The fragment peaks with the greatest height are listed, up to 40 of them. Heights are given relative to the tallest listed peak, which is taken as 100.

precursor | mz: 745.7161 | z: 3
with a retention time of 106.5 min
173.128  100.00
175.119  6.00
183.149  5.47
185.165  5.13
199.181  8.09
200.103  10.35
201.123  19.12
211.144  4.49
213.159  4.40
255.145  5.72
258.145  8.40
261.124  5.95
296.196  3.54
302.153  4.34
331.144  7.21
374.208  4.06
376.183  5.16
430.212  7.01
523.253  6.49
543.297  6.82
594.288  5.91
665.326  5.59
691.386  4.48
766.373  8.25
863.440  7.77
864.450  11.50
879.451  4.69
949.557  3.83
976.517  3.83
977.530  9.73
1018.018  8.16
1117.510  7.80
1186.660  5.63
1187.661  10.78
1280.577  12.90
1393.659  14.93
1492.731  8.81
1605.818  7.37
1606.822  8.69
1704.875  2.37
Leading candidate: TVGAAMVLVLYSEITAAFNDK, carrying a sodium ion in place of a proton (+21.982 Da) at an undetermined site [0.90]
From protein: ADP/ATP translocase (PTTT1_LOCUS19544, A0A8J9X2W8)
Organism: Phaeodactylum tricornutum
Explained peaks:
173.128  100.00 [a2]
175.119  6.00 [n/a]
183.149  5.47 [n/a]
185.165  5.13 [VL-CO internal]
199.181  8.09 [n/a]
200.103  10.35 [GAA internal]
201.123  19.12 [b2]
211.144  4.49 [n/a]
213.159  4.40 [VL internal]
255.145  5.72 [n/a]
258.145  8.40 [b3]
261.124  5.95 [n/a]
296.196  3.54 [n/a]
302.153  4.34 [AMV internal]
331.144  7.21 [GAAM internal]
374.208  4.06 [n/a]
376.183  5.16 [y3]
430.212  7.01 [n/a]
523.253  6.49 [y4]
543.297  6.82 [n/a]
594.288  5.91 [y5]
665.326  5.59 [y6]
691.386  4.48 [n/a]
766.373  8.25 [y7]
863.440  7.77 [n/a]
864.450  11.50 [n/a]
879.451  4.69 [y8]
949.557  3.83 [n/a]
976.517  3.83 [n/a]
977.530  9.73 [n/a]
1018.018  8.16 [y19++]
1117.510  7.80 [y10]
1186.660  5.63 [n/a]
1187.661  10.78 [b12-H2O]
1280.577  12.90 [y11]
1393.659  14.93 [y12]
1492.731  8.81 [y13]
1605.818  7.37 [y14]
1606.822  8.69 [y14 13C]
1704.875  2.37 [y15]

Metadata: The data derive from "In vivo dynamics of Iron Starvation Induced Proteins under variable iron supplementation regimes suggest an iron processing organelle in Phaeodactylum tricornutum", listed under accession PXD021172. Sample from Phaeodactylum tricornutum. The sample: material: cells. Digestion of the proteins employed trypsin. The measurements were made on Q Exactive Plus.